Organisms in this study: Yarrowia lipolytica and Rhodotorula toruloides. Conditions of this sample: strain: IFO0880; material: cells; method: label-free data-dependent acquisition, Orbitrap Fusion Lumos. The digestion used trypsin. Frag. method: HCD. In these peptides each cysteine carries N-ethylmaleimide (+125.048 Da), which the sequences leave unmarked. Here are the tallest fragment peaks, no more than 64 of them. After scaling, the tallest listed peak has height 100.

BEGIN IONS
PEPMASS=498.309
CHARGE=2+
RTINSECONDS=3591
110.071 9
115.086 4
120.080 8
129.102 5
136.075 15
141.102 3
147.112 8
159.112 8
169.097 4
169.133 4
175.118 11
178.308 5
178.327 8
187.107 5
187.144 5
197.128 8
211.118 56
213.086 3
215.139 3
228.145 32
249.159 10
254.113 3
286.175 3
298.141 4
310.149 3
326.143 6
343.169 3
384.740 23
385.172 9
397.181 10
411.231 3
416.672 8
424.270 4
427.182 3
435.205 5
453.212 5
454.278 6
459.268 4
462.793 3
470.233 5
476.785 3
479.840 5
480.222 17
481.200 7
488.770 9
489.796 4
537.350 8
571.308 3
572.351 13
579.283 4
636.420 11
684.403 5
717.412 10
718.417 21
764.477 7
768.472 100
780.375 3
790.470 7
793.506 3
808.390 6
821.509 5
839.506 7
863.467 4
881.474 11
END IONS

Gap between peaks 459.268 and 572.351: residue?
Spacing 113.083 -> leucine or isoleucine (L/I), residue mass 113.084.

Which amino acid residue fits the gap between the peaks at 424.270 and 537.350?
The observed gap, 113.080, agrees with the residue mass of leucine or isoleucine (L/I), 113.084.

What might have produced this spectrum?
ARPVLVQGR [near certain]

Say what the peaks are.
y1 at 175.118, y4 at 459.268, y5 at 572.351, y7 at 768.472, y7++ at 384.740, y8++ at 462.793, b2 at 228.145, b4 at 424.270, b5 at 537.350, b6 at 636.420, b7 at 764.477, b8 at 821.509, y3-NH3 at 343.169, y8-NH3++ at 454.278, b2-NH3 at 211.118, a8 at 793.506, parent-NH3++ at 489.796, internal-PV-CO at 169.133, internal-PV at 197.128

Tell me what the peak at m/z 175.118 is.
m/z 175.118 is labelled y1, which refers to the last residue (R), charge 1+.

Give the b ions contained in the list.
b2, b4, b5, b6, b7 and b8.

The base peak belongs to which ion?
That peak, m/z 768.472, is y7: the last 7 residues (PVLVQGR), charge 1+.